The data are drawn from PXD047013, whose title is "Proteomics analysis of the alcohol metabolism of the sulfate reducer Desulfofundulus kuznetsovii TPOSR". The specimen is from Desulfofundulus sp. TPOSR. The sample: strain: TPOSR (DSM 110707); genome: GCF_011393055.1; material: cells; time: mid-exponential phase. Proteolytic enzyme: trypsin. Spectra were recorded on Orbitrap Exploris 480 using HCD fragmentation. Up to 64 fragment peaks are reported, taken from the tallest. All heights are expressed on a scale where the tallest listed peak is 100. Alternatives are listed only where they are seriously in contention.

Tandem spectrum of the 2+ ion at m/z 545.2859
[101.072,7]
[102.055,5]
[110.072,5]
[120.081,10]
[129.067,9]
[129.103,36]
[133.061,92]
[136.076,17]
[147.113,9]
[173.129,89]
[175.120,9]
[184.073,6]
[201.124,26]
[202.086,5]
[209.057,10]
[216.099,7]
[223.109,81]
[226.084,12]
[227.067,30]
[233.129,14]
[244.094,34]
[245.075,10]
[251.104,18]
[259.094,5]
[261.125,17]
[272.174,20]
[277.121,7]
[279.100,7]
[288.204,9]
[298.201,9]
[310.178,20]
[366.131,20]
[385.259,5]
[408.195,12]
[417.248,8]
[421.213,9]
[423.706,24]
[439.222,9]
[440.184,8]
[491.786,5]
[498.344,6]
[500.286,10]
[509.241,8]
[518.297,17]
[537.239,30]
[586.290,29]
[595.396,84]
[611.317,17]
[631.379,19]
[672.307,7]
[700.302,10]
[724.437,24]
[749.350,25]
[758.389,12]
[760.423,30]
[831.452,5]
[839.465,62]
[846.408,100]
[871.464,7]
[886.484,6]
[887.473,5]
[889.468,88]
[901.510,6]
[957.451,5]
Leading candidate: SYDEPLIPR
Probability correct: 99%
Other possibilities: none
Modifications: none
Formula: C49H76N12O16
Share of listed intensity explained: 27%
Backbone bonds with an ion: 7 of 8
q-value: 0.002
Measured neutral mass: 1088.557 Da
Stretches of unproven order: S1-Y2
Fragment annotation: 102.055 = imm. E; 136.076 = imm. Y; 175.120 = y_1; 223.109 = a_2; 251.104 = b_2; 272.174 = y_2; 298.201 = y_5(2+); 366.131 = b_3; 385.259 = y_3; 498.344 = y_4; 595.396 = y_5; 724.437 = y_6; 839.465 = y_7